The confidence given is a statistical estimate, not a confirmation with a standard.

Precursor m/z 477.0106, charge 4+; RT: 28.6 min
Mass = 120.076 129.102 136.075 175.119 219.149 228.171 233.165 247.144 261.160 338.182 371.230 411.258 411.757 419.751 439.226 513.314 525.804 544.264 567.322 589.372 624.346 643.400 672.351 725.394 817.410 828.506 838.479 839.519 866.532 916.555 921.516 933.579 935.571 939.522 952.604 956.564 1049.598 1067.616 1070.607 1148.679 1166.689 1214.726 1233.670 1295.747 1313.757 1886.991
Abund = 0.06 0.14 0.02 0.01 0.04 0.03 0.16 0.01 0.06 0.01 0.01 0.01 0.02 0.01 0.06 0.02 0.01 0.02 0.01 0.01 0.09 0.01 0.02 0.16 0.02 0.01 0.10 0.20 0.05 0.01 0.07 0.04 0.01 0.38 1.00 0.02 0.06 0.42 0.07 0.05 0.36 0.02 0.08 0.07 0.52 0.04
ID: NRSWKYNQSISLRRP
Match confidence: high
Chemical formula: C83H133N29O23
Theoretical neutral mass: 1904.0129 Da
Precursor mass error: +0.2 ppm
Intensity explained: 5%
Bonds covered: 5 of 14
From protein: Solute carrier family 53 member 1 (XPR1, Q9UBH6)
Location: 658-672
Taxon: Homo sapiens
Order not shown by the fragments: N1-W4, S9-P15
Ions assigned:
- Y immonium, 136.075
- b4, 544.264
- b5, 672.351
- b6-H2O, 817.410
- y7, 828.506
- y8, 956.564
- y9, 1070.607
- y10, 1233.670

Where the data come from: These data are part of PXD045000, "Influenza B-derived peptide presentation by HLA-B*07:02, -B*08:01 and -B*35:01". Source species: Homo sapiens. Experimental condition: strain: C1R.B*07:02; material: B-lymphoblastoid cells; genotype: transfected with HLA-B*07:02; treatment: uninfected; extract: HLA class I peptides immunopurified with W6/32 antibody; fraction: pool 5. No protease step here; the peptides were measured undigested. Recorded on Q Exactive.